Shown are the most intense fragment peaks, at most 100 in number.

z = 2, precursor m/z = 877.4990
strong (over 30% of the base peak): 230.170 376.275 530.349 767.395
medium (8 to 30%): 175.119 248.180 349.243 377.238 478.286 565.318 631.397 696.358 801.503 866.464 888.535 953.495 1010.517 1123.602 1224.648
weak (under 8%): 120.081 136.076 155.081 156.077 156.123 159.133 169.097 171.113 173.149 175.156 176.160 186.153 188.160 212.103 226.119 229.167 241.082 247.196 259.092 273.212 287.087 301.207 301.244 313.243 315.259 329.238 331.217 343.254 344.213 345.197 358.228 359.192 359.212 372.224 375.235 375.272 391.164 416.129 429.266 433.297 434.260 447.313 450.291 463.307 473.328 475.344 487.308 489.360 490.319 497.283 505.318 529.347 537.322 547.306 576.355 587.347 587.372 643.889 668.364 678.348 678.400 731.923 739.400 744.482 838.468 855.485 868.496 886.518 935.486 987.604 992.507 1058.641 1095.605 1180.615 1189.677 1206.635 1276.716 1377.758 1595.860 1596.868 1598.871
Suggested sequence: [+229.1629]-FTSMAVSGLTPGK[+229.1629]
Est. probability: 0.99
Molecular formula: C73[13C]8H134N16[15N]2O22S | Error: -0.9 ppm | Explained intensity: 74% | Observed mass: 1752.983 Da
Matched peaks:
120.081 → imm. F
155.081 → int(PG)
171.113 → int(AV)
230.170 → tag ion
349.243 → a1
359.192 → int(SGLT)
376.275 → y1
377.238 → b1
391.164 → int(TSMA)
433.297 → y2
450.291 → a2
478.286 → b2
530.349 → y3
537.322 → a3
547.306 → b3-H2O
565.318 → b3
631.397 → y4
668.364 → a4
678.348 → b4-H2O
696.358 → b4
739.400 → a5
744.482 → y5
767.395 → b5
801.503 → y6
838.468 → a6
866.464 → b6
868.496 → precursor-H2O++
888.535 → y7
935.486 → b7-H2O
953.495 → b7
987.604 → y8
992.507 → b8-H2O
1010.517 → b8
1058.641 → y9
1095.605 → a9
1123.602 → b9
1189.677 → y10
1206.635 → b10-H2O
1224.648 → b10
1276.716 → y11
1377.758 → y12

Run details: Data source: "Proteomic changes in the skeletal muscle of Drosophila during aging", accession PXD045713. The sample originates from Drosophila melanogaster. Experimental condition: run type: fraction series; strain: w1118; material: thorax (skeletal muscle), male; mixed conditions: age 1 week and 8 weeks; fraction: 13. The proteins were cleaved with trypsin. Spectra from Orbitrap Fusion, fragmentation method HCD.